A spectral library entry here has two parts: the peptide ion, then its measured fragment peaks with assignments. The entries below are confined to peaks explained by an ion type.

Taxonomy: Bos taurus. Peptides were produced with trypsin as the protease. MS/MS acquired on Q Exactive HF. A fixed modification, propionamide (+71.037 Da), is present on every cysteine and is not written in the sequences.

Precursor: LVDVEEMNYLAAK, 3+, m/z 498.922
104.053 ... 441 = M immonium
129.102 ... 254 = y1-18
130.086 ... 150 = y1-17
136.076 ... 999 = Y immonium
147.113 ... 178 = y1
185.165 ... 264 = a2
187.108 ... 182 = internal VD-28
201.123 ... 61 = y2-17
213.160 ... 136 = b2
215.103 ... 132 = internal VD
218.151 ... 154 = y2
229.117 ... 61 = internal VE
289.188 ... 180 = y3
328.187 ... 151 = b3
358.161 ... 68 = internal VEE
402.270 ... 137 = y4
427.255 ... 60 = b4
556.299 ... 75 = b5
565.336 ... 140 = y5
679.376 ... 185 = y6
685.340 ... 68 = b6
810.414 ... 75 = y7
Match probability: 99%

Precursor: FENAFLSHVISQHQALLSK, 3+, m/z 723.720
201.123 ... 37 = internal LS
216.134 ... 94 = y2-18
225.098 ... 102 = internal SH
226.082 ... 38 = internal EN-18
234.145 ... 234 = y2
244.092 ... 36 = internal EN
249.123 ... 999 = a2
277.118 ... 619 = b2
297.119 ... 37 = internal ENA-18
315.131 ... 77 = internal ENA
324.166 ... 119 = internal SHV
333.155 ... 179 = internal NAF
338.182 ... 67 = internal LSH
347.229 ... 149 = y3
350.218 ... 34 = internal HVI
391.161 ... 285 = b3
434.202 ... 55 = a4
437.249 ... 81 = internal LSHV
446.239 ... 36 = internal NAFL
460.312 ... 97 = y4
462.194 ... 124 = b4
506.284 ... 46 = y9(2+)
531.350 ... 135 = y5
562.822 ... 40 = y10(2+)
631.678 ... 51 = y17(3+)
659.405 ... 73 = y6
680.887 ... 208 = y12(2+)
718.038 ... 40 = precursor-17(3+)
772.429 ... 36 = y14-17(2+)
780.945 ... 223 = y14(2+)
796.466 ... 155 = y7
819.898 ... 73 = b14(2+)
845.467 ... 38 = y15-18(2+)
854.482 ... 311 = y15(2+)
890.002 ... 185 = y16(2+)
924.526 ... 46 = y8
938.001 ... 46 = y17-18(2+)
938.507 ... 107 = y17-17(2+)
947.021 ... 392 = y17(2+)
1002.532 ... 34 = y18-18(2+)
1003.022 ... 85 = b18-18(2+)
1011.553 ... 359 = y9
1045.506 ... 39 = b9
1124.639 ... 388 = y10
1223.709 ... 162 = y11
1360.761 ... 69 = y12
1447.788 ... 62 = y13
Match probability: 99%

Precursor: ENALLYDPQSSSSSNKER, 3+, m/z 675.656
226.082 ... 128 = b2-18
226.118 ... 95 = internal PQ
244.092 ... 106 = b2
297.119 ... 216 = b3-18
315.130 ... 182 = b3
410.206 ... 110 = b4-18
428.215 ... 76 = b4
595.279 ... 109 = y11-17(2+)
603.788 ... 999 = y11(2+)
661.298 ... 136 = y12(2+)
742.829 ... 355 = y13(2+)
799.372 ... 324 = y14(2+)
807.396 ... 88 = y7
894.423 ... 139 = y8
981.453 ... 262 = y9
1206.578 ... 160 = y11
Match probability: 99%

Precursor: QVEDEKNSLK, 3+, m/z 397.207
84.045 ... 394 = E-18 immonium
84.081 ... 625 = K-17 immonium
86.097 ... 671 = L/I immonium
87.056 ... 60 = N immonium
101.071 ... 175 = a1
102.055 ... 545 = E immonium
129.103 ... 999 = y1-18
130.086 ... 445 = y1-17
147.113 ... 532 = y1
200.140 ... 79 = a2
210.123 ... 198 = b2-18
211.107 ... 164 = b2-17
260.197 ... 126 = y2
286.673 ... 118 = y5-17(2+)
347.227 ... 117 = y3
350.703 ... 651 = y6-18(2+)
359.707 ... 239 = y6(2+)
417.221 ... 214 = y7(2+)
454.192 ... 391 = b4-18
461.269 ... 254 = y4
472.739 ... 561 = y8-18(2+)
481.741 ... 173 = y8(2+)
589.364 ... 103 = y5
Match probability: 99%